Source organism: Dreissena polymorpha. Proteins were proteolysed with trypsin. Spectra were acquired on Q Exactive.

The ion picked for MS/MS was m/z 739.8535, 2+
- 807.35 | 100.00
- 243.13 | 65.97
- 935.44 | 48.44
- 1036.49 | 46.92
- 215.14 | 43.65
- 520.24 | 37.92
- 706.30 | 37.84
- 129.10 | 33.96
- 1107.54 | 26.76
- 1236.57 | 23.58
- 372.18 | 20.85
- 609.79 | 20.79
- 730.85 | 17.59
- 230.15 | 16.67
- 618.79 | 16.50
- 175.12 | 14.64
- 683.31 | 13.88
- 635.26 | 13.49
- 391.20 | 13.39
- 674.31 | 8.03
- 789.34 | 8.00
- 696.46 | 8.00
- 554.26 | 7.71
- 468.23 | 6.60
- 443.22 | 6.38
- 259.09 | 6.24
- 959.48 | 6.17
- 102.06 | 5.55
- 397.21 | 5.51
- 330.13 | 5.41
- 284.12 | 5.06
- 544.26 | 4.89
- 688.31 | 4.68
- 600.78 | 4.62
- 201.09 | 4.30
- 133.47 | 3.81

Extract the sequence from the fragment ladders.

The precursor has m/z 739.8535 and charge 2+, which gives a neutral mass of 1477.692 Da.

y series read C-terminus first; origin at water plus a proton (19.018):
y1 175.12: +156.10 = R
y3 391.20: +216.08 = possibly D + T, or E + S (order not shown)
y4 520.24: +129.04 = E
y5 635.26: +115.02 = D
y6 706.30: +71.04 = A
y7 807.35: +101.05 = T
y8 935.44: +128.09 = K
y9 1036.49: +101.05 = T
y10 1107.54: +71.05 = A
y11 1236.57: +129.03 = E
Taking the last y ion from MH+ leaves 242.13 = possibly E + L/I, or K + N (order not shown)

b series (read from the N-terminus; start 1.007, a proton):
b2 243.13: +242.12 = possibly E + L/I, or K + N (order not shown)
b3 372.18: +129.05 = E
b4 443.22: +71.04 = A
b5 544.26: +101.04 = T
b? 959.48: +415.22 = a gap that this step does not resolve

The steps fix <gap 242.12>EATKTADE<gap 216.08>R, where a mass stands for residues that they leave open.

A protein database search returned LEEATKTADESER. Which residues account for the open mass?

242.12: LE, 242.127 by calculation
216.08: SE, 216.075 by calculation
The peptide's calculated mass is 1477.690 Da.

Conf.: almost certain, 99%
Assigned peaks:
| m/z | ion |
|---|---|
| 102.06 | imm. E |
| 175.12 | y1 |
| 201.09 | internal-EA |
| 215.14 | a2 |
| 230.15 | internal-TK |
| 243.13 | b2 |
| 259.09 | internal-EE |
| 330.13 | internal-EEA |
| 372.18 | b3 |
| 391.20 | y3 |
| 443.22 | b4 |
| 468.23 | y8++ |
| 520.24 | y4 |
| 544.26 | b5 |
| 554.26 | y10++ |
| 609.79 | y11-H2O++ |
| 618.79 | y11++ |
| 635.26 | y5 |
| 674.31 | y12-H2O++ |
| 683.31 | y12++ |
| 706.30 | y6 |
| 730.85 | prec-H2O++ |
| 789.34 | y7-H2O |
| 807.35 | y7 |
| 935.44 | y8 |
| 959.48 | b9 |
| 1036.49 | y9 |
| 1107.54 | y10 |
| 1236.57 | y11 |